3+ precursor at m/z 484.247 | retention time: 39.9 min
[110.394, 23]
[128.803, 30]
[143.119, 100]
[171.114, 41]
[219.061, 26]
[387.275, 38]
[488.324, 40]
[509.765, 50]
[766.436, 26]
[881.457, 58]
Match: GLDFHDFMTLVR, 0.99
Modifications: none | Elemental formula: C66H99N17O18S | Calculated mass: 1449.7075 Da | Bond coverage: 6 of 11 | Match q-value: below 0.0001 | Protein's organism: Acididesulfobacillus acetoxydans | Precursor neutral mass: 1449.719 Da
Ion assignments: 143.119: a2, 171.114: b2, 387.275: y3, 488.324: y4, 509.765: y8^2, 766.436: y6, 881.457: y7

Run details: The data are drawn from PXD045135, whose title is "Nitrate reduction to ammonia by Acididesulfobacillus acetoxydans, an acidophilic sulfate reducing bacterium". Origin (species): Acididesulfobacillus acetoxydans. Sample conditions: strain: DSM 29876; material: cells; medium: anoxic basal medium with glycerol and yeast extract; time: mid-exponential phase; treatment: nitrate as electron acceptor (20 mM nitrate). The digest was prepared with trypsin. MS/MS on Orbitrap Exploris 480, fragmentation by HCD.